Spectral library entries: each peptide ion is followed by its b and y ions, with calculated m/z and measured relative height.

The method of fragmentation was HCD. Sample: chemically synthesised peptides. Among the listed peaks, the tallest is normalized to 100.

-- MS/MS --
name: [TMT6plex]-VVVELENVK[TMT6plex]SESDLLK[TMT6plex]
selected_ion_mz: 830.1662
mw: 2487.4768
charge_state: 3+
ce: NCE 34
| Ion m/z | rel. int. | ion |
| --- | --- | --- |
| 329.24 | 100 | b1 |
| 376.28 | 75 | y1 |
| 428.31 | 50 | b2 |
| 527.38 | 25 | b3 |
| 656.42 | 50 | b4 |
| 689.42 | 50 | y8(2+) |
| 734.96 | 50 | b9(2+) |
| 795.98 | 25 | y10(2+) |
| 804.50 | 25 | y5 |
| 843.00 | 25 | b11(2+) |
| 944.03 | 75 | b13(2+) |
| 981.56 | 25 | y13(2+) |
| 1020.58 | 25 | y7 |
| 1031.10 | 25 | y14(2+) |
| 1080.63 | 50 | y15(2+) |

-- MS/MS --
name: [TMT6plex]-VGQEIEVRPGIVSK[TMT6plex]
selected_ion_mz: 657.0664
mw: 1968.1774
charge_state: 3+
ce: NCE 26
| Ion m/z | rel. int. | ion |
| --- | --- | --- |
| 329.24 | 10 | b1 |
| 376.28 | 3 | y1 |
| 386.26 | 2 | b2 |
| 415.27 | 7 | y6(2+) |
| 463.31 | 6 | y2 |
| 493.32 | 3 | y7(2+) |
| 514.32 | 2 | b3 |
| 542.86 | 100 | y8(2+) |
| 562.38 | 5 | y3 |
| 570.83 | 32 | b8(2+) |
| 607.38 | 1 | y9(2+) |
| 643.36 | 14 | b4 |
| 647.87 | 1 | b10(2+) |
| 663.92 | 19 | y10(2+) |
| 675.46 | 1 | y4 |
| 704.41 | 1 | b11(2+) |
| 728.44 | 4 | y11(2+) |
| 732.48 | 2 | y5 |
| 753.95 | 1 | b12(2+) |
| 756.45 | 5 | b5 |
| 792.47 | 3 | y12(2+) |
| 797.46 | 1 | b13(2+) |
| 820.98 | 23 | y13(2+) |
| 829.53 | 21 | y6 |
| 885.49 | 36 | b6 |
| 984.56 | 2 | b7 |

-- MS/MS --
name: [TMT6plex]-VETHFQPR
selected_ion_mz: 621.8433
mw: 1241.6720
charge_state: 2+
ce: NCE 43
| Ion m/z | rel. int. | ion |
| --- | --- | --- |
| 175.12 | 39 | y1 |
| 272.17 | 61 | y2 |
| 329.24 | 44 | b1 |
| 342.68 | 6 | y5(2+) |
| 348.70 | 66 | b4(2+) |
| 400.23 | 19 | y3 |
| 422.23 | 11 | b5(2+) |
| 458.28 | 58 | b2 |
| 486.26 | 11 | b6(2+) |
| 547.30 | 21 | y4 |
| 559.33 | 100 | b3 |
| 684.36 | 23 | y5 |
| 696.39 | 83 | b4 |
| 785.41 | 44 | y6 |
| 843.46 | 22 | b5 |
| 914.45 | 31 | y7 |
| 971.51 | 15 | b6 |
| 1068.57 | 16 | b7 |

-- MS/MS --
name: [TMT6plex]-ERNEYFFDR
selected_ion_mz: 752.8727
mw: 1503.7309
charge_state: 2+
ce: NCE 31
| Ion m/z | rel. int. | ion |
| --- | --- | --- |
| 175.12 | 100 | y1 |
| 290.15 | 3 | y2 |
| 359.21 | 5 | b1 |
| 379.70 | 2 | b4(2+) |
| 437.21 | 2 | y3 |
| 461.24 | 3 | b5(2+) |
| 515.31 | 5 | b2 |
| 534.77 | 3 | b6(2+) |
| 573.77 | 16 | y8(2+) |
| 608.30 | 2 | b7(2+) |
| 629.36 | 4 | b3 |
| 665.82 | 34 | b8(2+) |
| 747.35 | 15 | y5 |
| 758.40 | 12 | b4 |
| 876.39 | 3 | y6 |
| 990.43 | 8 | y7 |
| 1068.53 | 3 | b6 |
| 1215.60 | 4 | b7 |
| 1330.63 | 81 | b8 |

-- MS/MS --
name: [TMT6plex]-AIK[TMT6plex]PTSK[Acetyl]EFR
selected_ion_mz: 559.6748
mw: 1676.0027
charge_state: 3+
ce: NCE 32
| Ion m/z | rel. int. | ion |
| --- | --- | --- |
| 175.12 | 29 | y1 |
| 301.21 | 15 | b1 |
| 322.19 | 100 | y2 |
| 386.28 | 43 | b3(2+) |
| 414.29 | 9 | b2 |
| 453.74 | 1 | y7(2+) |
| 485.33 | 9 | b5(2+) |
| 528.84 | 12 | b6(2+) |
| 613.90 | 20 | b7(2+) |
| 621.34 | 1 | y4 |
| 632.37 | 7 | y8(2+) |
| 678.42 | 66 | b8(2+) |
| 688.91 | 6 | y9(2+) |
| 708.37 | 2 | y5 |
| 751.95 | 10 | b9(2+) |
| 809.42 | 1 | y6 |
| 906.47 | 11 | y7 |

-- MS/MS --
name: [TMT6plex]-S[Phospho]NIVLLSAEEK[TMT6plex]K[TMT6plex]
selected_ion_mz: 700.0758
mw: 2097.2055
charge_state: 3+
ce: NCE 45
| Ion m/z | rel. int. | ion |
| --- | --- | --- |
| 367.27 | 17 | y2(2+) |
| 376.28 | 100 | y1 |
| 397.17 | 19 | b1 |
| 431.79 | 13 | y3(2+) |
| 496.31 | 7 | y4(2+) |
| 511.21 | 8 | b2 |
| 531.83 | 7 | y5(2+) |
| 575.35 | 14 | y6(2+) |
| 624.30 | 23 | b3 |
| 631.89 | 15 | y7(2+) |
| 688.43 | 14 | y8(2+) |
| 723.36 | 16 | b4 |
| 733.53 | 13 | y2 |
| 737.97 | 6 | y9(2+) |
| 862.58 | 9 | y3 |
| 991.62 | 8 | y4 |
| 1062.66 | 7 | y5 |
| 1149.69 | 17 | y6 |
| 1262.77 | 10 | y7 |
| 1375.86 | 7 | y8 |
| 1474.92 | 4 | y9 |

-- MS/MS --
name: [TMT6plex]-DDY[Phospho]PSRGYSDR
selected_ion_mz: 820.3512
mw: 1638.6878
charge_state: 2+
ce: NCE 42
| Ion m/z | rel. int. | ion |
| --- | --- | --- |
| 175.12 | 98 | y1 |
| 290.15 | 6 | y2 |
| 345.20 | 41 | b1 |
| 377.18 | 9 | y3 |
| 460.22 | 100 | b2 |
| 469.23 | 8 | y8(2+) |
| 522.22 | 6 | b6(2+) |
| 540.24 | 6 | y4 |
| 590.74 | 12 | y9(2+) |
| 597.26 | 29 | y5 |
| 632.27 | 4 | b8(2+) |
| 648.26 | 7 | y10(2+) |
| 703.25 | 22 | b3 |
| 733.30 | 12 | b10(2+) |

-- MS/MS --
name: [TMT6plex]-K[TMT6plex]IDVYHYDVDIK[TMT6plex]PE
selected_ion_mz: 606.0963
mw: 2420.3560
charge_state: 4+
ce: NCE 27
| Ion m/z | rel. int. | ion |
| --- | --- | --- |
| 148.06 | 2 | y1 |
| 245.11 | 72 | y2 |
| 301.69 | 2 | y3(2+) |
| 405.58 | 15 | b6(3+) |
| 408.27 | 6 | b3(2+) |
| 457.81 | 3 | b4(2+) |
| 459.94 | 9 | b7(3+) |
| 498.28 | 86 | b8(3+) |
| 531.30 | 26 | b9(3+) |
| 539.34 | 20 | b5(2+) |
| 569.64 | 94 | b10(3+) |
| 602.37 | 31 | y3 |
| 607.34 | 16 | b11(3+) |
| 607.87 | 40 | b6(2+) |
| 689.40 | 3 | b7(2+) |
| 715.46 | 12 | y4 |
| 726.42 | 100 | b12(3+) |
| 746.91 | 9 | b8(2+) |
| 796.45 | 3 | b9(2+) |
| 815.54 | 1 | b3 |
| 830.48 | 17 | y5 |
| 853.96 | 10 | b10(2+) |
| 910.50 | 2 | b11(2+) |
| 929.55 | 6 | y6 |
| 1044.58 | 6 | y7 |
| 1077.67 | 1 | b5 |